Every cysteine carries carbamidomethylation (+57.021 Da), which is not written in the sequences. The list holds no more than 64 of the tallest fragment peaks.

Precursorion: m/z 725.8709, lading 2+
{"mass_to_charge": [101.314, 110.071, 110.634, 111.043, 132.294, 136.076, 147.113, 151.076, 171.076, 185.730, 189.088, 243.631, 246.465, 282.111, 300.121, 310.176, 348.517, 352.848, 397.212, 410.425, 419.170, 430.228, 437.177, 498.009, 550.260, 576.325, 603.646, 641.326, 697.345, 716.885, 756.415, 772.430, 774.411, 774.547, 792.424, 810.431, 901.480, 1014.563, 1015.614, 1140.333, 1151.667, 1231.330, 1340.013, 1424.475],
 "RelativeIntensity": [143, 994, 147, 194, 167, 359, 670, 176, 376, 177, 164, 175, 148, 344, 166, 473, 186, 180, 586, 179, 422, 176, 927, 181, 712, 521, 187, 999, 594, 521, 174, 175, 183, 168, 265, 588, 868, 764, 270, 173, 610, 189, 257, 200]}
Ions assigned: 147.113 y1 +K, 310.176 y2 +Y, 397.212 y3 +S, 641.326 y5 +PF, 901.480 y7 +FL, 1014.563 y8 +L, 300.121 b2 +[Acetyl]-EQ, 437.177 b3 +H, 550.260 b4 +L, 282.111 b2-H2O, 419.170 b3-H2O, 110.071 imm. H, 136.076 imm. Y
Putative peptide: [Acetyl]-EQHLFLPFSYK
How sure: 0.99
PTMs: acetylation on the N-terminus | Formula: C71H99N15O18 | Theoretical neutral mass: 1449.7293 Da | Matched intensity: 51% | Cleavages seen: 7 of 10 | Protein: Apolipoprotein B-100 (APOB, P04114) | Organism: Homo sapiens

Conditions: Sample organism: Homo sapiens. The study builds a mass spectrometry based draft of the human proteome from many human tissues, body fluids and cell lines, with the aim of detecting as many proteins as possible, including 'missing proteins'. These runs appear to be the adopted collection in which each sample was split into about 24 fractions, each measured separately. enzyme=trypsin. Tandem mass spectra were obtained by HCD.